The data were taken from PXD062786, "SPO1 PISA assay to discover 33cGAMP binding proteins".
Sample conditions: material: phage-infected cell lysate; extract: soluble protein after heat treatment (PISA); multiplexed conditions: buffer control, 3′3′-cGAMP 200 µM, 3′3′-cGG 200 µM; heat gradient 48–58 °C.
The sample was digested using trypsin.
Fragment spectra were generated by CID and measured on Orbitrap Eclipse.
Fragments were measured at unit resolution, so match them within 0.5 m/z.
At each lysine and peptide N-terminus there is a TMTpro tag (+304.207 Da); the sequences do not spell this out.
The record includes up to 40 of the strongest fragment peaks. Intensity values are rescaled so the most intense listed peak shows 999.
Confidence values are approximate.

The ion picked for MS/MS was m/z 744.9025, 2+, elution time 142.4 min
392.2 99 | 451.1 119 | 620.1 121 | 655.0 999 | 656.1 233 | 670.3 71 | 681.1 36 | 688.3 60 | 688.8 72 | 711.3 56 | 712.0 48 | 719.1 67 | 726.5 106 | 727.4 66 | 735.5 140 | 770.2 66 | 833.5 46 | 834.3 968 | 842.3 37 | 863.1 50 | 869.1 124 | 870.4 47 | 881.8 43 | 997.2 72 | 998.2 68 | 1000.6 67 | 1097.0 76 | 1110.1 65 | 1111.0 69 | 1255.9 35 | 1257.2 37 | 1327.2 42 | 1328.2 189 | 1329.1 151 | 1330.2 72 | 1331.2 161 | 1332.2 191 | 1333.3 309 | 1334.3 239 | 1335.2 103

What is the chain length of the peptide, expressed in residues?
It has 10 residues.

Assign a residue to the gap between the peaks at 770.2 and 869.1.
A gap of 98.9 fits valine (V), residue mass 99.1.

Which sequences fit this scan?
SVEVDYLFGR
Match confidence: 99%

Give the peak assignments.
b(1) = 392.2; b(3) = 620.1; y(5) = 655.0; y(5) iso1 = 656.1; b(4) = 719.1; precursor-H2O²⁺ = 735.5; y(6) = 770.2; b(5) = 834.3; y(7) = 869.1; b(6) = 997.2